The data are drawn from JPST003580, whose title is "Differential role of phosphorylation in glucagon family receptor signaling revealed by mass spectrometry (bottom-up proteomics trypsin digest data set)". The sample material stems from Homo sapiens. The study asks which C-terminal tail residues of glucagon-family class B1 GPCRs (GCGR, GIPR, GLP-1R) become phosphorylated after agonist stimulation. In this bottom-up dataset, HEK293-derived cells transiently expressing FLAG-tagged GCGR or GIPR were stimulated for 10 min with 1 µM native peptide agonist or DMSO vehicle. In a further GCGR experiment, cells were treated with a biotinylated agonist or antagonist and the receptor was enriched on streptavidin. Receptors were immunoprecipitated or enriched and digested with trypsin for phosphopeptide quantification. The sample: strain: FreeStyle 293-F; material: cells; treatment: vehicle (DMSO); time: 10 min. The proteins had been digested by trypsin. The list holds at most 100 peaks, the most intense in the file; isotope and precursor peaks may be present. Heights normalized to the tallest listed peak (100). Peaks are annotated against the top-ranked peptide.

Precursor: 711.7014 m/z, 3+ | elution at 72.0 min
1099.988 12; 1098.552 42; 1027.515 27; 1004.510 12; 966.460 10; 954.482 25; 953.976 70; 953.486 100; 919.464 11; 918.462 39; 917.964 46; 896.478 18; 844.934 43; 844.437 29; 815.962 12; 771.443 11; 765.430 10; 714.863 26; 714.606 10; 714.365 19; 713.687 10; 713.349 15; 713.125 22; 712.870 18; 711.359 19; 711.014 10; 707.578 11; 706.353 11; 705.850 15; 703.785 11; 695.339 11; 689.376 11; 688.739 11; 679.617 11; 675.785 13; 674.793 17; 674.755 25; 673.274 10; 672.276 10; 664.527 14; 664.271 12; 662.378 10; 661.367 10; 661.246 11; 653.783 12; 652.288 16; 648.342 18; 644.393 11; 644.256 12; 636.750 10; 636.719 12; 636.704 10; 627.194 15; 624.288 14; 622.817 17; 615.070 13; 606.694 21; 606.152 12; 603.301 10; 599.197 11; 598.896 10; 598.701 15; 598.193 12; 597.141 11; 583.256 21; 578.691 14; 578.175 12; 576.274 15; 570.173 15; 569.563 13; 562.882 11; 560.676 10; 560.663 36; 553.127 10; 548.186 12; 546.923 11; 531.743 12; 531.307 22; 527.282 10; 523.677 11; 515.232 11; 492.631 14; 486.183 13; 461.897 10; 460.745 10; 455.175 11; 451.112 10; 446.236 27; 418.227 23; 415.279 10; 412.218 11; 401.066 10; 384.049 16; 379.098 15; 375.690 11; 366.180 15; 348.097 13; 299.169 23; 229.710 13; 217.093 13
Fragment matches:
418.227	y4
531.307	y5
644.393	y6
896.478	y8
1027.515	y9
1098.552	y10
714.365	y13++
844.437	y15++
917.964	y16++
953.486	y17++
299.169	b3
446.236	b4
705.850	y13-NH3++
366.180	int. AFF
706.353	y13-NH3++ M+1
714.863	y13++ M+1
844.934	y15++ M+1
918.462	y16++ M+1
Top candidate: [+57.0215]-AVAFFLESIAMHDIIAAEK, favoured